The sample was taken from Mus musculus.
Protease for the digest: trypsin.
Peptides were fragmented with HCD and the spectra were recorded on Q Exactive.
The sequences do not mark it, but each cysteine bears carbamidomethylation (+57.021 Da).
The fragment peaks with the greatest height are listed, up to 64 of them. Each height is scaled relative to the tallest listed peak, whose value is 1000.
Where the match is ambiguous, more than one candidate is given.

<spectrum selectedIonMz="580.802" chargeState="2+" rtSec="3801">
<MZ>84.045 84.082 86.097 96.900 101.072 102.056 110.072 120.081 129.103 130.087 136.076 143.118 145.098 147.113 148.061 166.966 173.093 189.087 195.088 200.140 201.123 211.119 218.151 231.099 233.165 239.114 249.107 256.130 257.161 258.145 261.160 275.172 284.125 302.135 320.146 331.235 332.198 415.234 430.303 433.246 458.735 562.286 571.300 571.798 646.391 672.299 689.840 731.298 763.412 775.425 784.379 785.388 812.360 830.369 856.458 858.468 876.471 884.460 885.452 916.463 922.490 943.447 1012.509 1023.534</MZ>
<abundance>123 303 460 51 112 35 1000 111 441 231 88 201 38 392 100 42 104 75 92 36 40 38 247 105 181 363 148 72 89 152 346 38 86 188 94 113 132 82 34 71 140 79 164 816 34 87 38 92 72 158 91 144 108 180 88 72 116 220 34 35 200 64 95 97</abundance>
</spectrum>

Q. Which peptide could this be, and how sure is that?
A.
#1 HTFSEEVLAK (confident)

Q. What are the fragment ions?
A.
Imm-E-H2O: 84.045
Imm-K-NH3: 84.082
Imm-L/I: 86.097
Imm-E: 102.056
Imm-H: 110.072
Imm-F: 120.081
y1-H2O: 129.103
y1-NH3: 130.087
y1: 147.113
y2-H2O: 200.140
y2-NH3: 201.123
a2: 211.119
y2: 218.151
b2: 239.114
y3: 331.235
y4: 430.303
parent-H2O^2: 571.798
b6: 731.298
y7: 775.425
b7-H2O: 812.360
b7: 830.369
y8: 922.490
b8: 943.447
y9: 1023.534

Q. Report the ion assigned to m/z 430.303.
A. Peak at m/z 430.303, assigned y4: the last 4 residues (VLAK), charge 1+.